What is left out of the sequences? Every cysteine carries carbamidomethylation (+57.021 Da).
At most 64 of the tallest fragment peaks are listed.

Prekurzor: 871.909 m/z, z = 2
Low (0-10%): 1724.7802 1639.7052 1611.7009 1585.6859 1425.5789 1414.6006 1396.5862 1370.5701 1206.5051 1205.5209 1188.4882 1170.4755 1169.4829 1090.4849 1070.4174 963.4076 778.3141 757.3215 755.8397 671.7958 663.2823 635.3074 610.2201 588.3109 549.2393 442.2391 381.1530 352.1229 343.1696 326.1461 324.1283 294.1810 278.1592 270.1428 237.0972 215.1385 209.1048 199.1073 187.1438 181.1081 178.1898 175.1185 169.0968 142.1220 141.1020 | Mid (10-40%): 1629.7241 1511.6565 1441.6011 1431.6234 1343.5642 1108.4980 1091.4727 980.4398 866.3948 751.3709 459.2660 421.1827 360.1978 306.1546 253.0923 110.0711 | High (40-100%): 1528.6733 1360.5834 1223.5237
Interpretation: ITPAHDQNDYEVGQR - 99%
Elemental formula: C73H111N23O27; Calculated mass: 1741.8020 Da; Intensity explained: 89%; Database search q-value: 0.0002; Precursor neutral mass: 1741.803 Da; Order not shown by the fragments: G13-Q14
Peaks accounted for: y1 at 175.1185, y3 at 360.1978, y4 at 459.2660, y5 at 588.3109, y6 at 751.3709, y7 at 866.3948, y8 at 980.4398, y9 at 1108.4980, y10 at 1223.5237, y11 at 1360.5834, y12 at 1431.6234, y13 at 1528.6733, y14 at 1629.7241, b2 at 215.1385, b6 at 635.3074, y3-17 at 343.1696, y4-17 at 442.2391, y8-17 at 963.4076, y9-18 at 1090.4849, y9-17 at 1091.4727, y10-18 at 1205.5209, y10-17 at 1206.5051, y11-17 at 1343.5642, y11-18^2+ at 671.7958, y12-17 at 1414.6006, y13-17 at 1511.6565, y13-18^2+ at 755.8397, y14-18 at 1611.7009, b3-18 at 294.1810, a2 at 187.1438, int PA-28 at 141.1020, int PA at 169.0968, int AH-28 at 181.1081, int TP at 199.1073, int AH at 209.1048, int HD at 253.0923, int TPA at 270.1428, int PAH at 306.1546, int AHD at 324.1283, int HDQ at 381.1530, int PAHD at 421.1827, int PAHDQ at 549.2393, int PAHDQN at 663.2823, imm(H) at 110.0711

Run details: The proteins were cleaved with trypsin. Analysis was carried out on Orbitrap Fusion Lumos.